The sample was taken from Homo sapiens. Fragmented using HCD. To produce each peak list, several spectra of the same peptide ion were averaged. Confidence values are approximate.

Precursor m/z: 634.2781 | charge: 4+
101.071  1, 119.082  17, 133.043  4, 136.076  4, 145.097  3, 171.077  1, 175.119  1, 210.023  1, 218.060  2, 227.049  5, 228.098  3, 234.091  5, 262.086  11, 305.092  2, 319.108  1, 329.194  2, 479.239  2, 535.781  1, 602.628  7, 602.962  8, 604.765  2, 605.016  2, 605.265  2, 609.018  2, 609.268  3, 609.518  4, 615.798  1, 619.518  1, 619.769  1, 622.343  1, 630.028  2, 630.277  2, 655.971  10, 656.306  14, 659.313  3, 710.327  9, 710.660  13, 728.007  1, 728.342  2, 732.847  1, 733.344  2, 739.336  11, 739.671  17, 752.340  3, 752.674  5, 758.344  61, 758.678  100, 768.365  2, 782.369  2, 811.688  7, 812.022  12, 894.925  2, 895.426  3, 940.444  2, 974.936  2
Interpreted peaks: y1 +R at 175.12 | y3 +PG at 329.19 | y9++ at 479.24 | y10++ +I at 535.78 | y11++ +C(cam) at 615.80 | y12++ +S at 659.31 | y13++ +F at 732.85 | y14++ +A at 768.37 | y17+++ +GGR at 602.63 | y18+++ +C(cam) at 655.97 | y19+++ +Y at 710.33 | y20+++ +S at 739.34 | y21+++ +G at 758.34 | y22+++ +C(cam) at 811.69 | y22++++ at 609.02 | b2 +TC(cam) at 262.09 | b3 +G at 319.11 | y6-NH3 at 622.34 | y7-NH3 at 782.37 | y9-NH3 at 940.44 | y17-NH3++ at 894.93 | y18-NH3++ at 974.94 | a2 at 234.09 | precursor-NH3++++ at 630.03 | internal C(cam)GS at 305.09 | immonium C(cam) at 133.04 | immonium Y at 136.08 | y17+++ isotope at 602.96 | y22++++ isotope at 609.27 | y22++++ 2nd isotope at 609.52 | precursor-NH3++++ isotope at 630.28 | y18+++ isotope at 656.31 | y19+++ isotope at 710.66 | y13++ isotope at 733.34 | y20+++ isotope at 739.67 | y21+++ isotope at 758.68 | y22+++ isotope at 812.02 | y17-NH3++ isotope at 895.43
Leading candidate: TC(cam)GSYC(cam)GGRAFSC(cam)ISAC(cam)GPRPGR - 0.99
Modified residues: carbamidomethylation on C2, carbamidomethylation on C6, carbamidomethylation on C13 and carbamidomethylation on C17
Molecular formula: C101H160N36O33S4
Calculated monoisotopic mass: 2533.0831 Da
Intensity explained: 87%
Organism: Homo sapiens